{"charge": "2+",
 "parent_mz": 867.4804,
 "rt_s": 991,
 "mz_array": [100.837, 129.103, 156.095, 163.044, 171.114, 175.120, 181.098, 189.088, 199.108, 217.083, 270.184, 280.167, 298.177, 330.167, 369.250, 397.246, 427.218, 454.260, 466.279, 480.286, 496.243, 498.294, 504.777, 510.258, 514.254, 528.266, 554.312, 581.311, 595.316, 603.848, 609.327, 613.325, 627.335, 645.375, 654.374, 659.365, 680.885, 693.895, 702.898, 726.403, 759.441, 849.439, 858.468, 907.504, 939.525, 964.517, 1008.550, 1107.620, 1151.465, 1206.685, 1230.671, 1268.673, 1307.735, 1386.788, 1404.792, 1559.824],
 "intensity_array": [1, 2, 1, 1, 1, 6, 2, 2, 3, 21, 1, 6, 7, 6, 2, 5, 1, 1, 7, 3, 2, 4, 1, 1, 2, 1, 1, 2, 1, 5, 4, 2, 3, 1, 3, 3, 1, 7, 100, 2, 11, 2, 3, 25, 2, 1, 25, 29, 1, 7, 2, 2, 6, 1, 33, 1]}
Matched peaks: 175.12: y1; 466.28: y3; 581.31: y4; 907.50: y7; 454.26: y7++; 1008.55: y8; 504.78: y8++; 1107.62: y9; 554.31: y9++; 1206.69: y10; 603.85: y10++; 1307.74: y11; 654.37: y11++; 1404.79: y12; 702.90: y12++; 759.44: y13++; 217.08: b2; 330.17: b3; 427.22: b4; 528.27: b5; 627.34: b6; 726.40: b7; 1268.67: b12; 1559.82: b14; 645.38: y11-H2O++; 1386.79: y12-H2O; 693.90: y12-H2O++; 510.26: b5-H2O; 609.33: b6-H2O; 189.09: a2; 858.47: precursor-H2O++; 171.11: int(PT-CO); 181.10: int(PT-H2O); 199.11: int(PT); 280.17: int(PTV-H2O); 298.18: int(PTV); 397.25: int(PTVV); 498.29: int(PTVVT)
Sequences that fit: {"SEIPTVVTPTKDYKR": 0.99}
Theoretical neutral mass: 1732.9359 Da
Precursor error: +5.9 ppm
Share of listed intensity explained: 92%
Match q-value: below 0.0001
Protein: Tetrahydromethanopterin S-methyltransferase subunit G (mtrG, Q6LWY8)
Order taken from the database: S1-E2, P9-K11, Y13-K14

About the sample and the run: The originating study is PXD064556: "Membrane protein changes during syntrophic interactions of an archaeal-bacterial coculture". Species listed for the study: Nitratidesulfovibrio vulgaris str. Hildenborough and Methanococcus maripaludis S2. Conditions of this sample: material: whole cells; medium: CCMA medium, anaerobic, 37 °C; time: stationary phase. Protease used: trypsin. The instrument was Orbitrap Exploris 480, and the fragmentation method was HCD.